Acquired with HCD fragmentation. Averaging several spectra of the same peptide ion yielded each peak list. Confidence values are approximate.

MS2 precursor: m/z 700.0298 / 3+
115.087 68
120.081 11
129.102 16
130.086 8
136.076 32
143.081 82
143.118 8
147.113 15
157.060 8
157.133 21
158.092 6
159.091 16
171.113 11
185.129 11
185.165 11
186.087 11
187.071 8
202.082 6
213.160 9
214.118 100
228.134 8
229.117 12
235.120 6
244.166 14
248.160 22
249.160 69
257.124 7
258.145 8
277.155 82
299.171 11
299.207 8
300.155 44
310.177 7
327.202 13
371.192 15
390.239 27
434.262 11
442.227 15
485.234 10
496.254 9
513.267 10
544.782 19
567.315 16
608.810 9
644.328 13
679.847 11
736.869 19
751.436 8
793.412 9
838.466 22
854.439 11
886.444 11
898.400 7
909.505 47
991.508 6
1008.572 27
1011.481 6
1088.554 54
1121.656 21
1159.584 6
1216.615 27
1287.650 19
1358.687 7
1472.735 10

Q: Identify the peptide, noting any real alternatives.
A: (+43.01)-VAIDAINAAGAPHC(+57.02)FLSVTK
Confidence: very high
Other candidates: none close

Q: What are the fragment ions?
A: 115.087 -> a1 | 120.081 -> Imm-F | 129.102 -> y1-H2O | 130.086 -> y1-NH3 | 143.081 -> b1 | 147.113 -> y1 | 157.133 -> int. AI-CO | 158.092 -> int. NA-CO | 185.129 -> int. AI | 186.087 -> int. NA | 187.071 -> int. DA | 214.118 -> b2 | 228.134 -> int. IN | 229.117 -> int. ID | 235.120 -> int. PH | 248.160 -> y2 | 257.124 -> int. NAA | 299.171 -> int. AIN | 299.207 -> a3 | 300.155 -> int. AID | 327.202 -> b3 | 371.192 -> int. AIDA | 434.262 -> y4 | 442.227 -> b4 | 496.254 -> y8++ | 513.267 -> b5 | 544.782 -> y9++ | 608.810 -> y11++ | 644.328 -> y12++ | 679.847 -> y13++ | 736.869 -> y14++ | 793.412 -> y15++ | 854.439 -> y7 | 886.444 -> y17++ | 991.508 -> y8 | 1088.554 -> y9 | 1159.584 -> y10 | 1216.615 -> y11 | 1287.650 -> y12 | 1358.687 -> y13 | 1472.735 -> y14

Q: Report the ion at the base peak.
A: mz=214.118; ion=b2; description=the first 2 residues (VA), charge 1+

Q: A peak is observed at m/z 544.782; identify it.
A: At m/z 544.782 the ion is y9++, which denotes the last 9 residues (PHCFLSVTK), charge 2+.